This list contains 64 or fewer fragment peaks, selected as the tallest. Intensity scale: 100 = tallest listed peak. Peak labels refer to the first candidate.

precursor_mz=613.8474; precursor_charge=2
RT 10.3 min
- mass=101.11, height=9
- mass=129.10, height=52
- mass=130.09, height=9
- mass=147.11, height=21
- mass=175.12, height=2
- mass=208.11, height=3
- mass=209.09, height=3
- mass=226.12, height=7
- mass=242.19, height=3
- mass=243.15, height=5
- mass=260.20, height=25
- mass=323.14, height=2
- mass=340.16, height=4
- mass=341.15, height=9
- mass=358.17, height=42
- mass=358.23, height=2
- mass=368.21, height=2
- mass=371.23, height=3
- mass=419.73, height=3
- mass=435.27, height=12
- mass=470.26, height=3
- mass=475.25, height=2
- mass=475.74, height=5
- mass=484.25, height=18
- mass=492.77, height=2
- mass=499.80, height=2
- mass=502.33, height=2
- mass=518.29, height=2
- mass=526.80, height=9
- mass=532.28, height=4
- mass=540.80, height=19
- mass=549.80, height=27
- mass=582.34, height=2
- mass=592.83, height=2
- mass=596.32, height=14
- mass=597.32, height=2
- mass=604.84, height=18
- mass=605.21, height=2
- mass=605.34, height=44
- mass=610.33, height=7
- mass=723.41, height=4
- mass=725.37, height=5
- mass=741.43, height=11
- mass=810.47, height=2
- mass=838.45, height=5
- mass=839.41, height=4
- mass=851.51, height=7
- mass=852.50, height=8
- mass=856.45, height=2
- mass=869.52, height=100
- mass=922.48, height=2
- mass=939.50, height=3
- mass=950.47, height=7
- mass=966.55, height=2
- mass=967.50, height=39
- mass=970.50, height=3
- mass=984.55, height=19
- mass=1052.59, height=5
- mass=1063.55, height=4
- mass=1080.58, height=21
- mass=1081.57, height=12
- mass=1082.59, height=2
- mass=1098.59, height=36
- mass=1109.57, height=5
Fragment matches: 869.52 [y7] | 129.10 [y1-18] | 605.34 [precursor-17^2+] | 358.17 [b3] | 967.50 [b8] | 1098.59 [y9] | 549.80 [y9^2+] | 260.20 [y2] | 147.11 [y1] | 1080.58 [b9] | 984.55 [y8] | 540.80 [b9^2+] | 484.25 [b8^2+] | 604.84 [precursor-18^2+] | 1081.57 [y9-17] | 435.27 [y7^2+] | 101.11 [a1] | 341.15 [b3-17] | 130.09 [y1-17] | 852.50 [y7-17] | 610.33 [int(PNRIE)] | 950.47 [b8-17] | 226.12 [b2-17] | 851.51 [y7-18] | 838.45 [b7] | 1052.59 [a9] | 243.15 [b2] | 725.37 [b6] | 475.74 [b8-17^2+] | 723.41 [int(PNRIEL)] | 1063.55 [b9-17] | 340.16 [b3-18] | 532.28 [b9-17^2+] | 939.50 [a8] | 242.19 [y2-18] | 419.73 [b7^2+] | 371.23 [y3-18] | 502.33 [y4] | 475.25 [b8-18^2+] | 368.21 [int(PNR)] | 492.77 [y8^2+]
Rank 1: KNDPNRIELK (99%)
Formula: C52H91N17O17; Explained intensity: 88%; Bond coverage: 7 of 9; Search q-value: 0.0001; From protein: Large ribosomal subunit protein bL33 (rpmG, A0A1M6LZV6); Protein positions: 24-33; Precursor neutral mass: 1225.680 Da; Order not shown by the fragments: P4-R6

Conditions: Sampled organism(s): Desulfofundulus sp. TPOSR. Conditions of this sample: strain: TPOSR (DSM 110707); genome: GCF_011393055.1; material: cells; treatment: lactate (20 mM) as electron donor; time: mid-exponential phase. The proteins underwent trypsin digestion. Which instrument and fragmentation? Orbitrap Exploris 480 and HCD.